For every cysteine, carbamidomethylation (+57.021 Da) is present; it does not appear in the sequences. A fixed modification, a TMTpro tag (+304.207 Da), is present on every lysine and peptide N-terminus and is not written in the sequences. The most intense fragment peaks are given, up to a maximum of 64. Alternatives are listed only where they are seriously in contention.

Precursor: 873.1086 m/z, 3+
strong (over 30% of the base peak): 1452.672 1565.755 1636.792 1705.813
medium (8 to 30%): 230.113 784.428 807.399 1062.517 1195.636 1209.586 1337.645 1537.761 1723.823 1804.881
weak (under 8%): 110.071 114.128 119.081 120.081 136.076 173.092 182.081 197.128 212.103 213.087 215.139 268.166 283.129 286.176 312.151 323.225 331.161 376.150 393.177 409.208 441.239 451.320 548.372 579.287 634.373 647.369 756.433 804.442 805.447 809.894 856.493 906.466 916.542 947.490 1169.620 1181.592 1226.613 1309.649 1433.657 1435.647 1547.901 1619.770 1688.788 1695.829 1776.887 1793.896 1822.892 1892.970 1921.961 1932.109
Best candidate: VENHYDFQDIASVVALTQTY
Probability correct: 99%
Could also be: none
Mods: only the fixed ones
Formula: C112[13C]7H178N26[15N]2O38
Calculated monoisotopic mass: 2616.3032 Da
Identified fragments: [(1452.67, "b9"), (1705.81, "b12-H2O"), (1565.76, "b10"), (1636.79, "b11"), (1804.88, "b13-H2O"), (1723.82, "b12"), (1062.52, "b6"), (1337.65, "b8"), (1537.76, "a10"), (784.43, "b4"), (1209.59, "b7"), (230.11, "int TQ"), (110.07, "immonium H"), (182.08, "y1"), (120.08, "immonium F"), (647.37, "b3"), (1435.65, "b9-NH3"), (136.08, "immonium Y"), (283.13, "y2"), (1921.96, "b14"), (1181.59, "a7"), (393.18, "y3-H2O"), (212.10, "int TQ-H2O"), (756.43, "a4"), (1822.89, "b13"), (1309.65, "a8"), (1619.77, "b11-NH3"), (331.16, "int TQT"), (947.49, "b5"), (215.14, "int LT"), (809.89, "b11-H2O²⁺"), (268.17, "int SVV-H2O"), (286.18, "int SVV"), (1695.83, "a12"), (197.13, "int LT-H2O")]

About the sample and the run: The sample originates from Rattus norvegicus. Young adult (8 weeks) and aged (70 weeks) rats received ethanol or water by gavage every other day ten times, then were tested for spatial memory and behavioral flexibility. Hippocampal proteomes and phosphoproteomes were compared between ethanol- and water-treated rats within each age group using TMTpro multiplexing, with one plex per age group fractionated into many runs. The sample: material: hippocampus; time: young adult (8 weeks old at start); tmt mix: ethanol gavage and water gavage rats; fraction: 24. Digestion: trypsin. Measurements were performed with Q Exactive HF as the instrument.